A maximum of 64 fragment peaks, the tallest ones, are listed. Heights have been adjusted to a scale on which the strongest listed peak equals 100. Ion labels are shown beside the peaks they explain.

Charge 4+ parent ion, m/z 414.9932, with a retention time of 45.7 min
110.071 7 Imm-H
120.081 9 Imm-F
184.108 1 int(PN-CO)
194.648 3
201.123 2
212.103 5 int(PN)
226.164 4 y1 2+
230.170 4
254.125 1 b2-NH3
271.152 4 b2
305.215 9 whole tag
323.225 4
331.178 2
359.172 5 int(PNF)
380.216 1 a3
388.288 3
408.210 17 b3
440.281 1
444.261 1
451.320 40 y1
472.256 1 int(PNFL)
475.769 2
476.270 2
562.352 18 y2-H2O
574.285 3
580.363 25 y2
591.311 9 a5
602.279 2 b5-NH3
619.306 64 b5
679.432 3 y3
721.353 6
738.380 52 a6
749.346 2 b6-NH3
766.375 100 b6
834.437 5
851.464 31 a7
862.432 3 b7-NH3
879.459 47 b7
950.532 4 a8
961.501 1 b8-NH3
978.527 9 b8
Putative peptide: NRHPNFLVVEK(tmtpro)
Est. probability: 0.99
Mods: a TMTpro tag on K11 | Intensity explained: 93% | Backbone bonds with an ion: 8 of 10 | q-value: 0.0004 | Precursor neutral mass: 1655.944 Da | Order not fixed by the main ion series: N1-R2, P4-N5

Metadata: The sample derives from Rattus norvegicus. Recorded for this sample: material: hippocampus; time: young adult (8 weeks old at start); tmt mix: ethanol gavage and water gavage rats; fraction: 3. Cleavage enzyme: trypsin. What were the spectra measured on? Q Exactive HF.